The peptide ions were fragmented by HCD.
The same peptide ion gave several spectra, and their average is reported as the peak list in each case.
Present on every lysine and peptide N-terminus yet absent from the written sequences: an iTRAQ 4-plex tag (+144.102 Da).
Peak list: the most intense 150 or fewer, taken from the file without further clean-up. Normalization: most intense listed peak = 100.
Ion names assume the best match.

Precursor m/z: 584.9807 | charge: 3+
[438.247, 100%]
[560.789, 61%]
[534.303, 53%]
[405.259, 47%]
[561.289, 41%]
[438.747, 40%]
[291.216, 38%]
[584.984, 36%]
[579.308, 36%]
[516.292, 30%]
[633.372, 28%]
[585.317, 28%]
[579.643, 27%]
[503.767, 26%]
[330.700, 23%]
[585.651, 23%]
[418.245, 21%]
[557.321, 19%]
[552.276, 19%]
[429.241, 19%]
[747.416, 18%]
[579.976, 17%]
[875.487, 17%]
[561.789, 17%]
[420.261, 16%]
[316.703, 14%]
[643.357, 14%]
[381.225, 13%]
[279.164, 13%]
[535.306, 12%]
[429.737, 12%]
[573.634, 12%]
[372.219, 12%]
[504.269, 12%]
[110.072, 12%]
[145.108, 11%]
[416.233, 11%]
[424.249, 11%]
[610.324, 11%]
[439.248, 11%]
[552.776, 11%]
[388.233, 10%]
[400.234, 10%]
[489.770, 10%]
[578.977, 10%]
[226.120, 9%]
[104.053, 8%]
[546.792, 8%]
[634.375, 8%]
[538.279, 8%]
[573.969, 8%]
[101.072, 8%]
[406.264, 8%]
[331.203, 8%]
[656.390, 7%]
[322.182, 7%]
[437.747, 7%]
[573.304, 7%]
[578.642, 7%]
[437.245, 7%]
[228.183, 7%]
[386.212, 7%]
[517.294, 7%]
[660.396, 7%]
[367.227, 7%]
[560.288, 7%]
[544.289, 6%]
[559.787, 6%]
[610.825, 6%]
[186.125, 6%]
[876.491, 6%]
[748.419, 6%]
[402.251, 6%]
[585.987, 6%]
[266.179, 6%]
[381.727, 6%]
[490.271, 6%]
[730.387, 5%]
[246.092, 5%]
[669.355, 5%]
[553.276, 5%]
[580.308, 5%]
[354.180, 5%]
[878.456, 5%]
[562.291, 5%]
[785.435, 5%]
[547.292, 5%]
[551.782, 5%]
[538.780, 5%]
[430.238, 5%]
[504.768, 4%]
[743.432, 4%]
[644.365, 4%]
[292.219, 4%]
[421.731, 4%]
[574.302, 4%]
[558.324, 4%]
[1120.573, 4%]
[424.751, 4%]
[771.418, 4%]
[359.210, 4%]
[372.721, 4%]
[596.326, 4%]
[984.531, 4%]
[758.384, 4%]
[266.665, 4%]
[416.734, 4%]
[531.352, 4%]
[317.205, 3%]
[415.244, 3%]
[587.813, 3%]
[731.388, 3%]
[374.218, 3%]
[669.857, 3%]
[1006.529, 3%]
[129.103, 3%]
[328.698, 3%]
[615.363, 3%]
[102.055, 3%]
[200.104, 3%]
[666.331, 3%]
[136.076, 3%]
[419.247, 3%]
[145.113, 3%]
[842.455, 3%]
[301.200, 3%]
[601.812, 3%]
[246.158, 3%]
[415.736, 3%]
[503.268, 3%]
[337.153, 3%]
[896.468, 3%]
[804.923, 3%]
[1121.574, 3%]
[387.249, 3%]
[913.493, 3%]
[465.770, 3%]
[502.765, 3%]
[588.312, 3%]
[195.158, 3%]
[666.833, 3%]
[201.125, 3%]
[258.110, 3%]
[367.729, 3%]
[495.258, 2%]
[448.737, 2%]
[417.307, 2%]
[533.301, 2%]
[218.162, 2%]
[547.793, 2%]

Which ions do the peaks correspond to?
y1: 291.22
y2: 405.26
y3: 534.30
y4: 633.37
y5: 747.42
y6: 878.46
b1: 417.31
b2: 531.35
b2 2+: 266.18
b3: 660.40
b3 2+: 330.70
b4 2+: 381.23
b5: 875.49
b5 2+: 438.25
b6: 1006.53
b6 2+: 503.77
b7: 1120.57
b7 2+: 560.79
b8 2+: 610.32
y2-H2O: 387.25
y2-NH3: 388.23
y3-H2O: 516.29
y4-H2O: 615.36
y5-NH3: 730.39
b4-H2O: 743.43
b4-H2O 2+: 372.22
b5-H2O 2+: 429.24
b5-NH3 2+: 429.74
b6-NH3 2+: 495.26
b7-H2O 2+: 551.78
b7-NH3 2+: 552.28
b8-NH3 2+: 601.81
b9-NH3 2+: 666.33
precursor-H2O 3+: 578.98
precursor-NH3 3+: 579.31
precursor 3+: 584.98
int(NM): 246.09
imm. E: 102.06
imm. M: 104.05
cleaved tag: 145.11
y1 M+1: 292.22
b3 2+ M+1: 331.20
b4-H2O 2+ M+1: 372.72
b4 2+ M+1: 381.73
y2 M+1: 406.26
b5-NH3 2+ M+1: 430.24
b5 2+ M+1: 438.75
b5 2+ M+2: 439.25
b6 2+ M+1: 504.27
b6 2+ M+2: 504.77
y3-H2O M+1: 517.29
y3 M+1: 535.31
b7-NH3 2+ M+1: 552.78
b7-NH3 2+ M+2: 553.28
b7 2+ M+1: 561.29
b7 2+ M+2: 561.79
b7 2+ M+3: 562.29
precursor-NH3 3+ M+1: 579.64
precursor-NH3 3+ M+2: 579.98
precursor-NH3 3+ M+3: 580.31
precursor 3+ M+1: 585.32
precursor 3+ M+2: 585.65
precursor 3+ M+3: 585.99
b8 2+ M+1: 610.83
y4 M+1: 634.38
b9-NH3 2+ M+1: 666.83
y5-NH3 M+1: 731.39
y5 M+1: 748.42
b5 M+1: 876.49
b7 M+1: 1121.57

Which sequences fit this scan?
1. KNETNMNVENK: near certain, 99%

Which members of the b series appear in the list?
b1, b2, b3, b4, b5, b6, b7 and b8.